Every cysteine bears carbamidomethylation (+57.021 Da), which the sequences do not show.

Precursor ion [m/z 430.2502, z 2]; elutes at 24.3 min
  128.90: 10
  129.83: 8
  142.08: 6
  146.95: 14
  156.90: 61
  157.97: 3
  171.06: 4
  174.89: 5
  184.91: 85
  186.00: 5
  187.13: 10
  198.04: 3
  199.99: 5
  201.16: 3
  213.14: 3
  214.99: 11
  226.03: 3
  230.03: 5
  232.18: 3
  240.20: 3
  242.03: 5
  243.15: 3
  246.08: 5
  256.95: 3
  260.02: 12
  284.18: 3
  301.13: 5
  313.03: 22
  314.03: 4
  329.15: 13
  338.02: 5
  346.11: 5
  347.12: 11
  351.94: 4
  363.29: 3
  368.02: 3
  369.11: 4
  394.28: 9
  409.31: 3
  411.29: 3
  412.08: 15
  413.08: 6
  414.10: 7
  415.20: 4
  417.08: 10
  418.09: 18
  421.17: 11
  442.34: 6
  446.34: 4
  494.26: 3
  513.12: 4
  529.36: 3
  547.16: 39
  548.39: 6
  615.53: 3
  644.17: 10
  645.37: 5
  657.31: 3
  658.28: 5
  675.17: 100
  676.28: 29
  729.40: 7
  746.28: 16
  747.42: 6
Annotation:
ion	m/z
y1-H2O	128.90
y1	146.95
a2	156.90
b2	184.91
y2-H2O	242.03
y2	260.02
b3	313.03
y3-H2O or y6-H2O(2+)	329.15
y3	347.12
a4	414.10
y4	418.09
precursor-H2O(2+)	421.17
b5	513.12
y5	547.16
y6	675.17
y6 M+1	676.28
y7	746.28
y7 M+1	747.42
What it could be: {"LAQEASIK": "99%"}
Calculated mass: 858.4811 Da | Mass error: +5.5 ppm | Explained intensity: 67% | Bond coverage: 7 of 7 | Taxon: Escherichia coli | Observed mass: 858.486 Da

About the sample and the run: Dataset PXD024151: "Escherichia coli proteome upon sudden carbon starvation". This sample is of Escherichia coli origin. The study compares the proteome of Escherichia coli in exponential growth in LB with cells that were suddenly shifted to carbon-free M9 salts for 4 hours. Each condition has two biological replicates, analysed label-free. Recorded for this sample: material: cells. Enzyme: trypsin. The spectra come from LTQ Orbitrap Elite, and fragmentation was by CID. Fragment tolerance: 0.5 m/z.